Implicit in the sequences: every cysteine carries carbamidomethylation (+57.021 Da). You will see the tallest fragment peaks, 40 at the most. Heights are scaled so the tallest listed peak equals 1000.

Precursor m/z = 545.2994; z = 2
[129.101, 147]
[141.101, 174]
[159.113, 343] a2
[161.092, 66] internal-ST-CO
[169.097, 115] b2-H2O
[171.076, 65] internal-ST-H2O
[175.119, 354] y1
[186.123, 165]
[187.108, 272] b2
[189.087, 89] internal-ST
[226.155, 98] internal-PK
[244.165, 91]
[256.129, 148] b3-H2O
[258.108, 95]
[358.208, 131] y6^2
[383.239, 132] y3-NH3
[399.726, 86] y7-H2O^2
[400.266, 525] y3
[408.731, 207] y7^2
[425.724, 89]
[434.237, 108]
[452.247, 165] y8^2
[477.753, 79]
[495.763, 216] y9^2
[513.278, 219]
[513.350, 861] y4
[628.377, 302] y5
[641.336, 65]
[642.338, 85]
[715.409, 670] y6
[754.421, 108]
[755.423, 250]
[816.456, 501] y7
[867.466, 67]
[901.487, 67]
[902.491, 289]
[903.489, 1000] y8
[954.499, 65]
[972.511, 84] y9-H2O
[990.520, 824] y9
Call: VSSTSDLPKR, 0.99
PTMs: none; Elemental formula: C45H80N14O17; Calculated mass: 1088.5826 Da; Error: +1.5 ppm; Bond coverage: 8 of 9; From protein: Hydroxymethylglutaryl-CoA synthase, mitochondrial (HMGCS2, P54868); Precursor neutral mass: 1088.584 Da; Stretches of unproven order: P8-K9

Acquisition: Species sampled: Homo sapiens. Experimental condition: clinical group: histologically normal; time: fetal; material: liver; extract: basic reversed-phase peptide fractionation; method: basic reversed-phase fractionation, LTQ Orbitrap Elite; fraction: 18. For these spectra the fragmentation method was HCD.